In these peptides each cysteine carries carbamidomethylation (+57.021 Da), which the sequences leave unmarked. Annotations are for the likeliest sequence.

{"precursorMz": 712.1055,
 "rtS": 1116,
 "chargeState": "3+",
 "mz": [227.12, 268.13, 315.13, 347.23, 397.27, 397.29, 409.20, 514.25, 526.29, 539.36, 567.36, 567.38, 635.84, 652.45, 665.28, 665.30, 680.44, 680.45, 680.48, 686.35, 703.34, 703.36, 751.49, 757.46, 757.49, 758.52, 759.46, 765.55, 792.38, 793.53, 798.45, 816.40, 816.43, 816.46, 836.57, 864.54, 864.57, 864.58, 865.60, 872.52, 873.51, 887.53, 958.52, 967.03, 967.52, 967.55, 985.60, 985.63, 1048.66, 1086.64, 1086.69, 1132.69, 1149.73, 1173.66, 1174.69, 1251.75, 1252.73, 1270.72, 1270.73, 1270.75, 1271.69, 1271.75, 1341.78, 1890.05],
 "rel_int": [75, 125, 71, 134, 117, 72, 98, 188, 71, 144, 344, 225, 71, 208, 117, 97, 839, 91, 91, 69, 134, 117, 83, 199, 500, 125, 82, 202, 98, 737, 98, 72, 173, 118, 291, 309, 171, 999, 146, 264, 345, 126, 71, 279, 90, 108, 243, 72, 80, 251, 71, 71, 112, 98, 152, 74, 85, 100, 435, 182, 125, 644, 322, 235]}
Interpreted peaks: y3 = 347.23 | y7 = 757.49 | y8 = 872.52 | y9 = 985.60 | y10 = 1086.64 | y11 = 1173.66 | y12 = 1270.72 | y13 = 1341.78 | b5 = 567.36 | b6 = 680.44 | b7 = 793.53 | b7^2 = 397.27 | b8 = 864.57 | b10 = 1048.66 | y12-H2O = 1252.73 | b2-NH3 = 227.12 | b11-NH3 = 1132.69 | a6 = 652.45 | a8 = 836.57 | int(PSTID) = 514.25
Leading candidate: SRPLIIIAPSTIDPTLVSLK (0.99)
Molecular formula: C98H172N24O28; Mass error: +8.1 ppm; Share of listed intensity explained: 41%; Source protein: DUF4174 domain-containing protein (YA0595_13420, A0AAW4DZL5); Location: 34-53; Species: Pseudomonas syringae; Neutral mass: 2133.295 Da

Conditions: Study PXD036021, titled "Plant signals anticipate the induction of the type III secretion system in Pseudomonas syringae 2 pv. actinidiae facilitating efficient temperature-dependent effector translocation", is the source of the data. Species sampled: Pseudomonas syringae. The digesting enzyme was trypsin. Instrument for these spectra: TripleTOF 5600.